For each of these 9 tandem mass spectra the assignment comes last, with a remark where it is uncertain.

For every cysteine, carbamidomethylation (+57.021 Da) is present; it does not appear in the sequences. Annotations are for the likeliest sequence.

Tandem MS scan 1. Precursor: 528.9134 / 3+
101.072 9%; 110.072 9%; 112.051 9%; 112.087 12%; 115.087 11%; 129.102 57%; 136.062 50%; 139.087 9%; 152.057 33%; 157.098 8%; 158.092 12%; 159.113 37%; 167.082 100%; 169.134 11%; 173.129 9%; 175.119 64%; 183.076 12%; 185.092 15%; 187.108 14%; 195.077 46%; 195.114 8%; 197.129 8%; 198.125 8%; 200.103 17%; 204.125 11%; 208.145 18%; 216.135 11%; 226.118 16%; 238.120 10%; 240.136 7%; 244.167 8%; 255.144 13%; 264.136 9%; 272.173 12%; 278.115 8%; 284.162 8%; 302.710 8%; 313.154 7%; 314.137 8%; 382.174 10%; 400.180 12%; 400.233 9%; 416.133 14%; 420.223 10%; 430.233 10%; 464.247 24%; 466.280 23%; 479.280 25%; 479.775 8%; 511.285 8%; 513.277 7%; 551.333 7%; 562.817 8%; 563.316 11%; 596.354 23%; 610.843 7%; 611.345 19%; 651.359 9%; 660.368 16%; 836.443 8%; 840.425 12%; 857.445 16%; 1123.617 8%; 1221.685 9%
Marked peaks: none made
Ranking: none found
Precursor neutral mass: 1583.718 Da

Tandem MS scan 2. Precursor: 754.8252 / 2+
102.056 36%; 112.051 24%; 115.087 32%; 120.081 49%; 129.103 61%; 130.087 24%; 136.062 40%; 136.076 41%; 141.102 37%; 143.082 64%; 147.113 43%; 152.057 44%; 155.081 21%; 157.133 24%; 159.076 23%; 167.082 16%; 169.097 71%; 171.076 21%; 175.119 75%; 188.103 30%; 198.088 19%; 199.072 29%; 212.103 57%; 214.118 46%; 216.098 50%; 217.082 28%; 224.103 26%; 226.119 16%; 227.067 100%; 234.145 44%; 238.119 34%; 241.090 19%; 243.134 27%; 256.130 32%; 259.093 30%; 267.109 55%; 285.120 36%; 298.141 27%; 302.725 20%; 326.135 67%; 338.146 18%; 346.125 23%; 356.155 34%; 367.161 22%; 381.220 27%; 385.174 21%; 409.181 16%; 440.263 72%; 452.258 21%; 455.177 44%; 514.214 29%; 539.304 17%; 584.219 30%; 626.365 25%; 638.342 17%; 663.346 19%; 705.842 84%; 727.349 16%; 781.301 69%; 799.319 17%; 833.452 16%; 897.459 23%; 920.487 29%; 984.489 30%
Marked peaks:
120.081  immonium F
129.103  y1-H2O
130.087  y1-NH3
147.113  y1
188.103  a2
198.088  b2-H2O
199.072  b2-NH3
216.098  b2
234.145  y2
285.120  b3-H3PO4
356.155  b4-H3PO4
381.220  y3
452.258  y4
514.214  b6-H3PO4
663.346  y6-CH4SO
705.842  p-H3PO4²⁺
727.349  y6
833.452  y8-CH4SO
897.459  y8
920.487  y9-CH4SO
984.489  y9
Ranking:
1. NTS[+79.9663]AASGIM[+15.9949]QAFSK, probability 95%
Share of listed intensity explained: 32%
Precursor neutral mass: 1507.636 Da
Stretches of unproven order: N1-T2, S3-A5, G7-I8, M9-Q10

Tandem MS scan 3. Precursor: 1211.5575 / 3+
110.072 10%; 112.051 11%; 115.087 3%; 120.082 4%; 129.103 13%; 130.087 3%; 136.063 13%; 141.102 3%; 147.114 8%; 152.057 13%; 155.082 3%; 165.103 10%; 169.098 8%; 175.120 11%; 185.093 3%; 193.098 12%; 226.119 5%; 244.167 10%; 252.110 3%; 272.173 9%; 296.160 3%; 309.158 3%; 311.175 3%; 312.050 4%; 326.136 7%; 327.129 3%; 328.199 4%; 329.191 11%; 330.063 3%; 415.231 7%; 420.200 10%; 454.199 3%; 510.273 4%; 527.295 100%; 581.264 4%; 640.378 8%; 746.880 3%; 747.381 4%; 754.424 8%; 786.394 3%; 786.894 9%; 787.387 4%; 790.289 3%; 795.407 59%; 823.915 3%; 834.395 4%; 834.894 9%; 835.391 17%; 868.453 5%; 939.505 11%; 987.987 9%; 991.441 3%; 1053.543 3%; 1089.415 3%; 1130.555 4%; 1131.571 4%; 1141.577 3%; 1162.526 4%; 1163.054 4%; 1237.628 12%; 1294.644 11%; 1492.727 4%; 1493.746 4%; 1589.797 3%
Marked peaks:
110.072  immonium H
141.102  internal-PA-CO
155.082  internal-GP
165.103  y3²⁺
169.098  internal-PA
175.120  y1
185.093  internal-SP
226.119  internal-GPA
252.110  b2
272.173  y2
296.160  internal-PPT
309.158  internal-GGPP
329.191  y3
420.200  b4-H3PO4
510.273  y5-NH3
527.295  y5
640.378  y6
746.880  y15²⁺
747.381  y15²⁺ isotope
754.424  y7
786.394  y16-H2O²⁺
786.894  y16-NH3²⁺
787.387  y16-NH3²⁺ isotope
790.289  b7
795.407  y16²⁺
823.915  y17²⁺
868.453  y8
939.505  y9
987.987  y21²⁺
991.441  b10-H3PO4
1053.543  y10
1089.415  b10
1237.628  y12
1294.644  y13
1589.797  y16
Ranking:
1. HNS[+79.9663]VTGNNANGPAASVSPSSGGPPTGPSNANNIPTGPR, probability 60%
2. HNSVT[+79.9663]GNNANGPAASVSPSSGGPPTGPSNANNIPTGPR, probability 25%
3. HNSVTGNNANGPAASVS[+79.9663]PSSGGPPTGPSNANNIPTGPR, probability 10%
Precursor neutral mass: 3631.651 Da

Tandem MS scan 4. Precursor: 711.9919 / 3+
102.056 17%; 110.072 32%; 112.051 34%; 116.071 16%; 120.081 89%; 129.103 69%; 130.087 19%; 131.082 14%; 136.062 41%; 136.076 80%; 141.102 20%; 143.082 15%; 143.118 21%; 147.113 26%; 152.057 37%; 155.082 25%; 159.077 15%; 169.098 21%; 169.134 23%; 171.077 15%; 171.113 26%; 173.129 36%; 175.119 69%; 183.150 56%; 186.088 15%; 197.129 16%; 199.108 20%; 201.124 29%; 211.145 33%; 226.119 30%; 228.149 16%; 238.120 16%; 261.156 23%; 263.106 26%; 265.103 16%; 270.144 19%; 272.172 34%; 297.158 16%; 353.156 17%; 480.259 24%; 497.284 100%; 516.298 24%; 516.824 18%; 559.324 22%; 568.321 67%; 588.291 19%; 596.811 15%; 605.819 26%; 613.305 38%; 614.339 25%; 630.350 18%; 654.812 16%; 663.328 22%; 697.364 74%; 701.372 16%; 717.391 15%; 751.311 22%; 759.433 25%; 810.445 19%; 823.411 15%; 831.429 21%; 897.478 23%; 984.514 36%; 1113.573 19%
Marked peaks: none made
Ranking: none found
Precursor neutral mass: 2132.954 Da

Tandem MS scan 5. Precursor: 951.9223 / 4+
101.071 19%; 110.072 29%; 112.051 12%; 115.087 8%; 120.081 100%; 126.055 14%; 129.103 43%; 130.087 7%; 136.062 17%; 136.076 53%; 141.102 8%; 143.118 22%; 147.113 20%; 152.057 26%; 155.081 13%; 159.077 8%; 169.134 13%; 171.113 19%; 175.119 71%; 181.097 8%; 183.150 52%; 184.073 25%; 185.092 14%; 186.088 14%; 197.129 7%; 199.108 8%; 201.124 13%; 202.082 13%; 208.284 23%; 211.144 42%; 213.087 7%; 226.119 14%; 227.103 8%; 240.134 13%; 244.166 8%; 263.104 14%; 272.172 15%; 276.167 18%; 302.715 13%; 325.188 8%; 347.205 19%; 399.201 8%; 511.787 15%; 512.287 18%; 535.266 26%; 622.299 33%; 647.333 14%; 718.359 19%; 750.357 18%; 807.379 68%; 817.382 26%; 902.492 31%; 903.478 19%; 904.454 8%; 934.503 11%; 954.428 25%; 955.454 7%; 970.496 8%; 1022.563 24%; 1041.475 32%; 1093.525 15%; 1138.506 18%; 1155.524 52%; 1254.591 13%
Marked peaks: none made
Ranking: not identified
Precursor neutral mass: 3803.660 Da

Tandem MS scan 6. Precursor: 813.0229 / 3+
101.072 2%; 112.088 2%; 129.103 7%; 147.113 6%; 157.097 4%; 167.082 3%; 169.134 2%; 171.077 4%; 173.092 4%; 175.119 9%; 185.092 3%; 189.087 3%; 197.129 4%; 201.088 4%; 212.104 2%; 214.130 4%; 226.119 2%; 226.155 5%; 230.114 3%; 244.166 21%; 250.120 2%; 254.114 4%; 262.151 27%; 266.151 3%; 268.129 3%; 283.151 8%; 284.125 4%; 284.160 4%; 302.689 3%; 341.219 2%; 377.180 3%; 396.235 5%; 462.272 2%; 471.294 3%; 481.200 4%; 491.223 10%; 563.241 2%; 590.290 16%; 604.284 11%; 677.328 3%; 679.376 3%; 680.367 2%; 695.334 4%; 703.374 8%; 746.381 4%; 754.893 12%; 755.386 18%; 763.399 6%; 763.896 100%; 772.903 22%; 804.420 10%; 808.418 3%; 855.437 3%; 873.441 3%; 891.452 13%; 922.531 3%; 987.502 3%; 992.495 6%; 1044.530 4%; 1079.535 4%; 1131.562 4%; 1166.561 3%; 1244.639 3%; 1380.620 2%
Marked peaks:
101.072  immonium Q
112.088  immonium R-NH3
173.092  a2
175.119  y1
201.088  b2
262.151  y2
284.125  b3-H2O
377.180  y3
491.223  y4
590.290  y5
695.334  b7-H3PO4
703.374  y6
804.420  y7
808.418  b8-H3PO4
873.441  y8-H2O
891.452  y8
992.495  y9
1079.535  y10
1166.561  y11
Ranking:
1. EATQS[+79.9663]PVLT[+79.9663]PSSSTSTLVNDSR, probability 65%
2. EAT[+79.9663]QSPVLT[+79.9663]PSSSTSTLVNDSR, probability 15%
3. EATQS[+79.9663]PVLTPS[+79.9663]SSTSTLVNDSR, probability 10%
Precursor neutral mass: 2436.047 Da

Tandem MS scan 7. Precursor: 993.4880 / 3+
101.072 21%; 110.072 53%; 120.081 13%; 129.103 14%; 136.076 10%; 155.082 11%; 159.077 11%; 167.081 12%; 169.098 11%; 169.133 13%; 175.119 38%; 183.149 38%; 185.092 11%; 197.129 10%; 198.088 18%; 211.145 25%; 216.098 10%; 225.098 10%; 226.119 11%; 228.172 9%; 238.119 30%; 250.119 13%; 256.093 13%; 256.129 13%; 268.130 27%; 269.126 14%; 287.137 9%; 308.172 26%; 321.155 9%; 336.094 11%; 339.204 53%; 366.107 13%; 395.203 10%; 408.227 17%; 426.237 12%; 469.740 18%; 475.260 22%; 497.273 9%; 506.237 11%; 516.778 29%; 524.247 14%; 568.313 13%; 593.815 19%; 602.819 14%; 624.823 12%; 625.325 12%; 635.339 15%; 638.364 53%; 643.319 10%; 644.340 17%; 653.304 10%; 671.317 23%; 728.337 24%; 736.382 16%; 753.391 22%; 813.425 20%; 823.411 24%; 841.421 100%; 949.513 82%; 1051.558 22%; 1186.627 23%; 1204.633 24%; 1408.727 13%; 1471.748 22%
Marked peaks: none made
Ranking: not identified
Precursor neutral mass: 2977.442 Da

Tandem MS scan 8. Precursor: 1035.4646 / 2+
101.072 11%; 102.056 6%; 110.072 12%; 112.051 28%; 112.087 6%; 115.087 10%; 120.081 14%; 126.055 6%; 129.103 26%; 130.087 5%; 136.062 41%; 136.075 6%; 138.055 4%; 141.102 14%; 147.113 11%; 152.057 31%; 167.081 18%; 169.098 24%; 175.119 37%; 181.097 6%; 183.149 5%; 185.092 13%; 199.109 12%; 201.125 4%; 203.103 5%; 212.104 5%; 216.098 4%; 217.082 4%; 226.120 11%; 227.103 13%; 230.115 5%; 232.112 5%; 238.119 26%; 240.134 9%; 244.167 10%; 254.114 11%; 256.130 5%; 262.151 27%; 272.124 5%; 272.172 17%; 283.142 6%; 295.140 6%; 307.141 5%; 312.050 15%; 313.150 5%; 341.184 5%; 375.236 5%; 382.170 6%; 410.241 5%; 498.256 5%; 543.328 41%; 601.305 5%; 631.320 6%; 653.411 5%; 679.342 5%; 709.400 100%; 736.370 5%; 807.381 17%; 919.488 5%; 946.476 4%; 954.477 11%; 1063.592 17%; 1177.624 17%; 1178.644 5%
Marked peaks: none made
Ranking: unassigned
Precursor neutral mass: 2068.915 Da

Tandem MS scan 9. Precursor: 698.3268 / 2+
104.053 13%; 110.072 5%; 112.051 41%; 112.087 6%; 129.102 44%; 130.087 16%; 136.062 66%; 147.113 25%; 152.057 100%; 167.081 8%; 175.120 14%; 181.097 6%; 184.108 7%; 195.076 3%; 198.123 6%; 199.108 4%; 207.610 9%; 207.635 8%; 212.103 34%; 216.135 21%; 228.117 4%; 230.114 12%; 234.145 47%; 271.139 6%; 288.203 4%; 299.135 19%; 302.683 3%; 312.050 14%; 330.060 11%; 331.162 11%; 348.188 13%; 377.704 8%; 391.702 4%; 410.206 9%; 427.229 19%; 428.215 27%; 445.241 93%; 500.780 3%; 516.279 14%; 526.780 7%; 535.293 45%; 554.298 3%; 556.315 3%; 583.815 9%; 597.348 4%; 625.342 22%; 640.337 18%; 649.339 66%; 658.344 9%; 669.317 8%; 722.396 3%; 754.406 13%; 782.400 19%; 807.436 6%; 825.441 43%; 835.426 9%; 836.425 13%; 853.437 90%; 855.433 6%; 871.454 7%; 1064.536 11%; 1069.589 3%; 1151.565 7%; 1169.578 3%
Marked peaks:
104.053  immonium M
112.087  immonium R-NH3
129.102  y1-H2O
130.087  y1-NH3
147.113  y1
184.108  internal-PN-CO
212.103  internal-PN
216.135  y2-H2O
234.145  y2
299.135  internal-PNS
331.162  y3-NH3
348.188  y3
391.702  b7-H3PO4²⁺
427.229  y4-H2O
428.215  y4-NH3
445.241  y4
500.780  y9²⁺
516.279  y5
535.293  y10-H3PO4²⁺
583.815  y11-H3PO4²⁺
649.339  p-H3PO4²⁺
669.317  b6-H3PO4
782.400  b7-H3PO4
853.437  b8-H3PO4
1064.536  b10-H3PO4
1151.565  b11-H3PO4
Ranking:
1. MPS[+79.9663]RTNLAPNSK, probability 90%
2. MPSRT[+79.9663]NLAPNSK, probability 10%
Share of listed intensity explained: 57%
Precursor neutral mass: 1394.639 Da
Stretches of unproven order: M1-S3, R4-L7

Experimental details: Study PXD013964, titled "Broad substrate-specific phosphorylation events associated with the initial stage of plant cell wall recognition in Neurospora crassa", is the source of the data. This sample is of Neurospora crassa origin. Analysis was carried out on Q Exactive.